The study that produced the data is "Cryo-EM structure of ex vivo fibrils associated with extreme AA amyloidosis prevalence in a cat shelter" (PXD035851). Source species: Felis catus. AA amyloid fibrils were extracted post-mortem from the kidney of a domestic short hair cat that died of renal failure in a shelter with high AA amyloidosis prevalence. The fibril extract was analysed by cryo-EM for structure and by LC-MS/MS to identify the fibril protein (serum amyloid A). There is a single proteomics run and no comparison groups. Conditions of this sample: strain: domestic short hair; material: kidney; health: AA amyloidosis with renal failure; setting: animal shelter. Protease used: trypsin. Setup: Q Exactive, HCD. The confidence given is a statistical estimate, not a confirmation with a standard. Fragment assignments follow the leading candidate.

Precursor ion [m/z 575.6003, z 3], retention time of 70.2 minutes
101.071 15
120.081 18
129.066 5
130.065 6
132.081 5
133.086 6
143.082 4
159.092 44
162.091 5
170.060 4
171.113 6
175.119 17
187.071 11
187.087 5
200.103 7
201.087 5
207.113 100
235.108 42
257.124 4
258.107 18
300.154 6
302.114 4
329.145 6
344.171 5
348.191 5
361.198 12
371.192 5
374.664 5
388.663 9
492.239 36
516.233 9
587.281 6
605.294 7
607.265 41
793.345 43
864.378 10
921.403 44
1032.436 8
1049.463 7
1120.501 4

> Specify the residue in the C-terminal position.
It is arginine (R).

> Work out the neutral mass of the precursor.
First m/z − 1.00728, then × 3: 1723.779 Da.

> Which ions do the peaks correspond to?
* 101.071 = imm(Q)
* 120.081 = imm(F)
* 129.066 = int GA
* 143.082 = int AA
* 159.092 = imm(W)
* 171.113 = int LG
* 175.119 = y1
* 187.071 = int GE
* 200.103 = int AQ
* 201.087 = int EA
* 207.113 = a2
* 235.108 = b2
* 257.124 = int AQG
* 258.107 = int GEA
* 300.154 = int LGE
* 302.114 = int WD
* 329.145 = int GEAA
* 344.171 = y2-NH3
* 348.191 = b3
* 361.198 = y2
* 371.192 = int LGEA
* 388.663 = y5-NH3++
* 492.239 = y3
* 516.233 = y8-H2O++
* 587.281 = b6-H2O
* 605.294 = b6
* 607.265 = y4
* 793.345 = y5
* 864.378 = y6
* 921.403 = y7
* 1032.436 = y8-NH3
* 1049.463 = y8
* 1120.501 = y9

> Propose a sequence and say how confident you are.
SFLGEAAQGAWDMWR (0.99)

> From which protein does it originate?
Serum amyloid A protein (SAA1, P19707), residues 22 to 36 (shared; other genes: 1).

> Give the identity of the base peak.
The peak at m/z 207.113 comes from a2, that is, the first 2 residues (SF), charge 1+, minus CO.